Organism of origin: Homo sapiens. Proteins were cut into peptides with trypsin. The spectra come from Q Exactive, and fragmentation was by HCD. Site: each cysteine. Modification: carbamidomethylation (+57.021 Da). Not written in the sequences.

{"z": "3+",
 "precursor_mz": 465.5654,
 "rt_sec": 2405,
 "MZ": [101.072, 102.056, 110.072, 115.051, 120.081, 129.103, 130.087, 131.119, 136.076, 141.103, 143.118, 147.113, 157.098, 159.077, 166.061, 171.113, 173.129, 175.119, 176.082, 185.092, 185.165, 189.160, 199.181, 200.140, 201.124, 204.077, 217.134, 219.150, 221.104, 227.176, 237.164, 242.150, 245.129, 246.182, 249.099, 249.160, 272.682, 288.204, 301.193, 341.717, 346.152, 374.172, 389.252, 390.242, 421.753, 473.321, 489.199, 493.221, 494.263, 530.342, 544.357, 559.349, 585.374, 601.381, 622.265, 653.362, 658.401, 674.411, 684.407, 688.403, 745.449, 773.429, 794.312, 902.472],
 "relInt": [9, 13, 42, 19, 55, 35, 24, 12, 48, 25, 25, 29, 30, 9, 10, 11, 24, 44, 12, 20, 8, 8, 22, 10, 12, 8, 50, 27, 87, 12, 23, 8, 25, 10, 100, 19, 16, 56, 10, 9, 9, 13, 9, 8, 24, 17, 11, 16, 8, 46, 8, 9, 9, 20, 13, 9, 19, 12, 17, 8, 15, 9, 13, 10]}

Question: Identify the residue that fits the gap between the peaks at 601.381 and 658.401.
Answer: They sit 57.020 apart, and that matches glycine (G) (residue mass 57.021).

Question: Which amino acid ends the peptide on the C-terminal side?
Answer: The residue is arginine (R).

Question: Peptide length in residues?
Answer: Its length is 11 residues.

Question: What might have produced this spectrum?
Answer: {"[Gln->pyro-Glu]-QHPFEDGAK[GG]LR": 0.99}

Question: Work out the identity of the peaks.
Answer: 249.099 b(2), 221.104 a(2), 288.204 y(2), 120.081 immonium F, 217.134 internal PF-28, 530.342 y(3), 175.119 y(1), 110.072 immonium H, 245.129 internal PF, 601.381 y(4), 658.401 y(5), 493.221 b(4), 794.312 b(7), 374.172 internal PFE, 102.056 immonium E, 622.265 b(5), 489.199 internal PFED, 301.193 y(4)^2+, 902.472 y(7), 773.429 y(6), 101.072 immonium Q, 346.152 b(3)

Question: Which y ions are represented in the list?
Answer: y1, y2, y3, y4, y5, y6 and y7.